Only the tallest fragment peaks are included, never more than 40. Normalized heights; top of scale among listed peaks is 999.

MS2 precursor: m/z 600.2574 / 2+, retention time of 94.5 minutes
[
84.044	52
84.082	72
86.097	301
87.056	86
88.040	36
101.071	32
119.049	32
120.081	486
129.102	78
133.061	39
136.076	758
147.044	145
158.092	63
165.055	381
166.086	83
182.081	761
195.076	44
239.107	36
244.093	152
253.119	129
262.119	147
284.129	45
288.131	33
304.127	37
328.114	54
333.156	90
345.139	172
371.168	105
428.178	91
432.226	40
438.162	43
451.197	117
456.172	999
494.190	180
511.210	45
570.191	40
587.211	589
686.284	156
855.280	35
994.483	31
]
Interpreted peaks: {"a1": 84.044, "imm. N": 87.056, "imm. D": 88.040, "imm. Q": 101.071, "imm. F": 120.081, "imm. Y": 136.076, "y1": 182.081, "b2-H2O": 195.076, "DQ internal": 244.093, "y2": 253.119, "FN internal": 262.119, "b3": 328.114, "FNA internal": 333.156, "TDQ internal": 345.139, "a4": 428.178, "VFNA internal": 432.226, "b4-H2O": 438.162, "b4": 456.172, "b5-NH3": 570.191, "b5": 587.211, "b6": 686.284}
Possible identities:
  [Gln->pyro-Glu]-QTDQMVFNAY (prob. 99%)
Modifications: cyclisation to pyroglutamate on the N-terminus
Elemental formula: C53H74N12O18S
Error: +3.1 ppm
Share of listed intensity explained: 73%
Bonds covered: 6 of 9
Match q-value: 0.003

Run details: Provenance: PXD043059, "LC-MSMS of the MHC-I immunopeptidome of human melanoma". The sample was obtained from Homo sapiens. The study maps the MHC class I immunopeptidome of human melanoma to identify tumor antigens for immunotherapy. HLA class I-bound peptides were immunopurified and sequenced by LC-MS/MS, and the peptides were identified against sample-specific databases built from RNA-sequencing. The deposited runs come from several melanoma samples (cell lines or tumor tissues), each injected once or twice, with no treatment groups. Sample details: extract: MHC class I immunoprecipitated peptides. Take into account that no protease digestion was applied to these peptides. Analysis was carried out on orbitrap.